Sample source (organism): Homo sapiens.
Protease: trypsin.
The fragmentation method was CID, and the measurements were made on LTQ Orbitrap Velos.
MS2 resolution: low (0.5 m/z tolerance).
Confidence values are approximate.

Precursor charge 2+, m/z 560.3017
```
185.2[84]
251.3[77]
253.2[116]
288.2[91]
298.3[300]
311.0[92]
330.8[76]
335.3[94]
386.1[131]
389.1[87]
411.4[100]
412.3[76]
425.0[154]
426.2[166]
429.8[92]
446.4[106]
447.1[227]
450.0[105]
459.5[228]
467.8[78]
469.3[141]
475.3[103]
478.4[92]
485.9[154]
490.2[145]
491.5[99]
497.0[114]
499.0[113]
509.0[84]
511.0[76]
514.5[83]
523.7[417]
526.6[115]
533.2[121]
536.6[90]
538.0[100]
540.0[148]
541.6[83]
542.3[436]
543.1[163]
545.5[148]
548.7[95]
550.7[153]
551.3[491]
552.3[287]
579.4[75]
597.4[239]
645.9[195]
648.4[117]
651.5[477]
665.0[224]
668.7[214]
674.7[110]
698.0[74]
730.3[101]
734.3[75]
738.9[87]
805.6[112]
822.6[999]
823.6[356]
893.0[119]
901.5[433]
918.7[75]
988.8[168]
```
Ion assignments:
| m/z | ion |
|---|---|
| 469.3 | y4 |
| 597.4 | y5 |
| 822.6 | y7 |
| 185.2 | b2 |
| 298.3 | b3 |
| 651.5 | b6 |
| 901.5 | b8 |
| 988.8 | b9 |
| 579.4 | y5-H2O |
| 918.7 | y8-NH3 |
| 551.3 | prec-H2O^2 |
| 823.6 | y7 M+1 |
Peptide matches:
- ALLPQQSYSL | secure
Mods: none
Elemental formula: C51H82N12O16
Monoisotopic mass: 1118.5972 Da
Explained intensity: 36%
Bonds covered: 6 of 9
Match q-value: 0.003
Order taken from the database: A1-L2, P4-Q5, S7-Y8